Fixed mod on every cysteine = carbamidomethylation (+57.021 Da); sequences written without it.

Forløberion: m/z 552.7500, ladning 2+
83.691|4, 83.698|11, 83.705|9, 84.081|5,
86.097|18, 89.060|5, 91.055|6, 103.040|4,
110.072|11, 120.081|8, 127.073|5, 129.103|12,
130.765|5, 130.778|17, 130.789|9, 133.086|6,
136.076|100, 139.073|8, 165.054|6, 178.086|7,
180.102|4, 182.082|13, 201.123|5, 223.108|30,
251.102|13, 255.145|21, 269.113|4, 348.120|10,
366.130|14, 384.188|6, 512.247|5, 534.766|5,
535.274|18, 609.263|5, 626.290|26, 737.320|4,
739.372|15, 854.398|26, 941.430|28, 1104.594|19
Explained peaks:
| m/z | ion |
|---|---|
| 255.15 | y2 |
| 384.19 | y3 |
| 512.25 | y4 |
| 626.29 | y5 |
| 739.37 | y6 |
| 854.40 | y7 |
| 941.43 | y8 |
| 251.10 | b2 |
| 366.13 | b3 |
| 609.26 | y5-17 |
| 348.12 | b3-18 |
| 223.11 | a2 |
| 86.10 | L/I immonium |
| 110.07 | H immonium |
| 136.08 | Y immonium |
Shortlist:
* YSDINQEHV [99%]
Modifications: none | Molecular formula: C47H69N13O18 | Mass error: -2.6 ppm | Bond coverage: 7 of 8 | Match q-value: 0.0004 | Protein: Zinc finger protein 644 (ZNF644, Q9H582) | Protein positions: 879-887 | Species: Homo sapiens | Precursor neutral mass: 1103.485 Da | Order not shown by the fragments: H8-V9

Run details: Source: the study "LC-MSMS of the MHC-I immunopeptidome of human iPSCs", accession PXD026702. The material is from Homo sapiens. The study profiles MHC class I-presented peptides of human induced pluripotent stem cells to find pluripotency-associated peptides that could serve as shared tumor-specific antigens. Three iPSC lines were analysed either untreated or after interferon gamma treatment to raise MHC-I levels, each in two technical injections. Sample details: strain: Fibro-iPSC; material: cells; treatment: interferon gamma; dose: 40 ng/mL; time: 72 hours; extract: MHC class I immunoprecipitation (W6/32). Proteolytic digestion was not part of the sample preparation. Spectra from Q Exactive HF.